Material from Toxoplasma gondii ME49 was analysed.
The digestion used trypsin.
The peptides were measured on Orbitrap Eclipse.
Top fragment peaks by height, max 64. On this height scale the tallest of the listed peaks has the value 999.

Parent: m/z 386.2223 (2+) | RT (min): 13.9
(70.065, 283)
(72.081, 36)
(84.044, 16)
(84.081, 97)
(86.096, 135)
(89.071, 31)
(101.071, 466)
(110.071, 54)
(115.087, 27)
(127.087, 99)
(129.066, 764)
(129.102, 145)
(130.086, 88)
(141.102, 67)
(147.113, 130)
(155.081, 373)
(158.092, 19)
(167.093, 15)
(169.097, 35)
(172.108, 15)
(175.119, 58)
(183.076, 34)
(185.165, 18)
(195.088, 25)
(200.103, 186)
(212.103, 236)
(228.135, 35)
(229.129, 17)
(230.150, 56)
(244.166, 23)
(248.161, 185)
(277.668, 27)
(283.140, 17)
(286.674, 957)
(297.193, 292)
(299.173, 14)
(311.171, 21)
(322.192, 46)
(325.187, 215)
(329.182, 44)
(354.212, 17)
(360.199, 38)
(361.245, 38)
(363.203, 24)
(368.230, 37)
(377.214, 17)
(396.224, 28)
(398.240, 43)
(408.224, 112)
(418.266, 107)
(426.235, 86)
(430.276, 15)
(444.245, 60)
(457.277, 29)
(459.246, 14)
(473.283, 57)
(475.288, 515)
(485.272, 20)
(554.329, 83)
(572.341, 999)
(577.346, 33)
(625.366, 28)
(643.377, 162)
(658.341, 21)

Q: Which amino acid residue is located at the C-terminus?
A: Lysine [K].

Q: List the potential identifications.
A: GAAPGGLTK (99%)

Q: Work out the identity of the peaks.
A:
70.07 → imm P
84.08 → imm K-NH3
86.10 → imm L/I
101.07 → a2
127.09 → int(PG-CO)
129.07 → b2
129.10 → y1-H2O
130.09 → y1-NH3
141.10 → int(AP-CO)
147.11 → y1
155.08 → int(PG)
169.10 → int(AP)
172.11 → a3
200.10 → b3
212.10 → int(PGG)
228.14 → int(GGL)
230.15 → y2-H2O
248.16 → y2
277.67 → y6-H2O 2+
283.14 → int(APGG)
286.67 → y6 2+
322.19 → y7 2+
325.19 → int(PGGL)
329.18 → int(GGLT)
361.25 → y3
377.21 → parent-H2O 2+
418.27 → y4
426.24 → int(PGGLT)
457.28 → y5-H2O
475.29 → y5
554.33 → y6-H2O
572.34 → y6
625.37 → y7-H2O
643.38 → y7

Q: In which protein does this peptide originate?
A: Eukaryotic translation initiation factor 5B (TGME49_214270, S8GDQ5), residues 269 to 277.

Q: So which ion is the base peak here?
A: At m/z 572.341 the ion is y6, which denotes the last 6 residues (PGGLTK), charge 1+.